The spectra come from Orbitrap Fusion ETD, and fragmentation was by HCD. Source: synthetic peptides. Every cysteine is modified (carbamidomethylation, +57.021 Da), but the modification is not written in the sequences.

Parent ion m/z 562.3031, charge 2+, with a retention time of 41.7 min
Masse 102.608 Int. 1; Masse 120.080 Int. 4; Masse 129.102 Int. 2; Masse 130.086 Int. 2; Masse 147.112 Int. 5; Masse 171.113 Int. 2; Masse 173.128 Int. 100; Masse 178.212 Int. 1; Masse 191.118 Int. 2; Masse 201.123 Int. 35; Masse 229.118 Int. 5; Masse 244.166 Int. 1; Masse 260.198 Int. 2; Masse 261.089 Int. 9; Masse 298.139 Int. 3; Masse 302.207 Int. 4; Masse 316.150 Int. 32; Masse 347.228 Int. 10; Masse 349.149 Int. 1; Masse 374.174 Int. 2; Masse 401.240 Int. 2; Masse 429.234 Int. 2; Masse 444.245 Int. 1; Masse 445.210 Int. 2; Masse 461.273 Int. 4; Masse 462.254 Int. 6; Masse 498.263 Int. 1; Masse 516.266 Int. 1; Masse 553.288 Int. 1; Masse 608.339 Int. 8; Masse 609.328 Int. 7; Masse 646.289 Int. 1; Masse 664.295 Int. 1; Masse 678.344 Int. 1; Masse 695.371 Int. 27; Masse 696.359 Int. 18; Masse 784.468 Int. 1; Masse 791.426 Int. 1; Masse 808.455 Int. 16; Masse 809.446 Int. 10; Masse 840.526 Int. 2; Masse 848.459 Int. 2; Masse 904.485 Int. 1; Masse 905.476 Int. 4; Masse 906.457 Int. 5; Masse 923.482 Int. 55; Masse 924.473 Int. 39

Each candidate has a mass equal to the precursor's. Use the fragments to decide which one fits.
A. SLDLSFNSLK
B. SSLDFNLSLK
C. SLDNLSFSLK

Select A (SLDLSFNSLK). Number of matched b and y ions: 12 for A, 4 for B and 8 for C.

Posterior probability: 99%
Peak identities: 173.128 is a2, 923.482 is y8, 924.473 is y8 isotope, 201.123 is b2, 316.150 is b3, 695.371 is y6, 808.455 is y7, 809.446 is y7 isotope, 347.228 is y3, 608.339 is y5, 906.457 is y8-NH3, 229.118 is internal LD, 147.112 is y1, 905.476 is y8-H2O, 461.273 is y4, 120.080 is immonium F, 298.139 is b3-H2O, 260.198 is y2, 129.102 is y1-H2O, 401.240 is a4, 429.234 is b4, 130.086 is y1-NH3, 444.245 is y4-NH3, 516.266 is b5, 349.149 is internal SFN, 678.344 is y6-NH3, 791.426 is y7-NH3